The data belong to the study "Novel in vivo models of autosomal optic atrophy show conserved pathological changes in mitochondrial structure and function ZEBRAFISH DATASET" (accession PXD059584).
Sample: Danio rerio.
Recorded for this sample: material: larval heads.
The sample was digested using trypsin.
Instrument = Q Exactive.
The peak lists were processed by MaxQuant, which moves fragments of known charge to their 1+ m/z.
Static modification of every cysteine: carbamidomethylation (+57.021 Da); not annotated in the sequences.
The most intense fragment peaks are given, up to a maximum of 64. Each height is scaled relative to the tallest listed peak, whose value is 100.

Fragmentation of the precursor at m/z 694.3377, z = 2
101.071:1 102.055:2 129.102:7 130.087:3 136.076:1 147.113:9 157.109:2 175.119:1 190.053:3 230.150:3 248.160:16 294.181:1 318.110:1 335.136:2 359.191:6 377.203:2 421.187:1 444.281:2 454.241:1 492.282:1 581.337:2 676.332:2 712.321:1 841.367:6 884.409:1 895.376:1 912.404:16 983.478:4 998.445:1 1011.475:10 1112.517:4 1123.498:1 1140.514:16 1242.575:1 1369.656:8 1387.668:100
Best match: RPAEEEEAVETK (99%)
Modifications: none | Formula: C57H94N16O24 | Calculated mass: 1386.6627 Da | Mass error: -1.3 ppm | Matched intensity: 87% | Bonds covered: 7 of 11 | Protein: Prothymosin alpha (si:ch211-222l21.1, E7F290) | Position in protein: 94-105 | Taxon: Danio rerio | Measured neutral mass: 1386.661 Da | Stretches of unproven order: R1-E4
Peak labels: {"147.113": "y1", "248.160": "y2", "377.203": "y3", "454.241": "b4", "712.321": "b6", "841.367": "b7", "421.187": "b7^2+", "912.404": "b8", "1011.475": "b9", "1140.514": "b10", "129.102": "y1-H2O", "130.087": "y1-NH3", "230.150": "y2-H2O", "359.191": "y3-H2O", "895.376": "b8-NH3", "1123.498": "b10-NH3", "884.409": "a8", "983.478": "a9", "1112.517": "a10", "1387.668": "prec", "102.055": "imm. E"}